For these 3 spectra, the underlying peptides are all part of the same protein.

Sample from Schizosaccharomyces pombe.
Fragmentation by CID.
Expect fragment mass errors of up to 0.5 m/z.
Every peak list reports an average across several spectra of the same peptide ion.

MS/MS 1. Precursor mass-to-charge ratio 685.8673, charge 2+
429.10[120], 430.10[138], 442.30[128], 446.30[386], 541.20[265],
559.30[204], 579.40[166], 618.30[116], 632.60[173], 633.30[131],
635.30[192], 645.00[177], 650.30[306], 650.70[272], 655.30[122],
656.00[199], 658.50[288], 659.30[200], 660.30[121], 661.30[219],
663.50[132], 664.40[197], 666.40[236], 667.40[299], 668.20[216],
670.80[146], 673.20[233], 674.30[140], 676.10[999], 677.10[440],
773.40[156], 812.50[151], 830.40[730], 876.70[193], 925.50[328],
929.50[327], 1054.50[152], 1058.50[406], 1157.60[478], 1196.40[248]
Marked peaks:
y8 830.40
y11 1157.60
y10 1058.50
y4 446.30
b9 925.50
y9 929.50
y6 658.50
b5 541.20
y5 559.30
y11 2+ 579.40
y7 773.40
b10 1054.50
b8 or y8-H2O 812.50
b4 442.30
y4-NH3 429.10
Top hit: NVVEVGDVLEAAR
Probability: 99%

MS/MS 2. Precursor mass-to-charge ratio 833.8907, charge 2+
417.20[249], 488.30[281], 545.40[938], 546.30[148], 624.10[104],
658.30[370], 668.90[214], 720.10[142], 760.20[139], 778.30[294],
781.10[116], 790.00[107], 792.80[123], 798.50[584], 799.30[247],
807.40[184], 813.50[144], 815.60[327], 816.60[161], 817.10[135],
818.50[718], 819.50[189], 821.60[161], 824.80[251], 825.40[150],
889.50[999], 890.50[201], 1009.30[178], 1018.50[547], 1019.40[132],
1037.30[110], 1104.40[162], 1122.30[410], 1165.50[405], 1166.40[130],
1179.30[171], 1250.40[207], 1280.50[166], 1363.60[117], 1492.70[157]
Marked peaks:
y8 889.50
y5 545.40
y7 818.50
y9 1018.50
b10 1122.30
y10 1165.50
y6 658.30
b7 778.30
y4 488.30
parent-H2O 2+ 824.80
y3 417.20
b12 1250.40
y8 iso1 890.50
y7 iso1 819.50
b9 1009.30
b11 1179.30
y11 1280.50
b10-H2O 1104.40
b14 1492.70
y5 iso1 546.30
y13 2+ 720.10
b7-H2O 760.20
y9 iso1 1019.40
y10 iso1 1166.40
b13 1363.60
Top hit: LDASDFEAC(+57.02)LGALER
Probability: 99%

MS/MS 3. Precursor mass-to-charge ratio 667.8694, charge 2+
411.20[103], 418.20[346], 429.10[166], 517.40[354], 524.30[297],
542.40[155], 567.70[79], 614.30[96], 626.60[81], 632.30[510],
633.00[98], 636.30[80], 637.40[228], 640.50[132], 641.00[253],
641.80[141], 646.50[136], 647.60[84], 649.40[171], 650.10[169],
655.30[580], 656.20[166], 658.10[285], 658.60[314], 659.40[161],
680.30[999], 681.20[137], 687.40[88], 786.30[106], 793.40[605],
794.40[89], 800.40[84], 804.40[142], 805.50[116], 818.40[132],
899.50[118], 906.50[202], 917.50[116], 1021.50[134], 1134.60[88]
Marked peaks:
y5 680.30
y6 793.40
b6 655.30
y4 517.40
y3 418.20
parent-H2O 2+ 658.60
b5-H2O 524.30
b6-H2O 637.40
y7 906.50
b6 iso1 656.20
b4 429.10
b5 542.40
y5 iso1 681.20
y8 1021.50
b7 818.40
b8-H2O 899.50
b8 917.50
b4-H2O 411.20
y6 iso1 794.40
y9 1134.60
b7-H2O 800.40
y9 2+ 567.70
Top hit: ISLDLIYVNER
Probability: 99%

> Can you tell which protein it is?
DNA replication licensing factor mcm4 (mcm4, P29458).

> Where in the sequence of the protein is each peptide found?
NVVEVGDVLEAAR (792-804), ISLDLIYVNER (822-832), LDASDFEACLGALER (875-889).

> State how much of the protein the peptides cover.
4% of the sequence (39 out of 911 residues).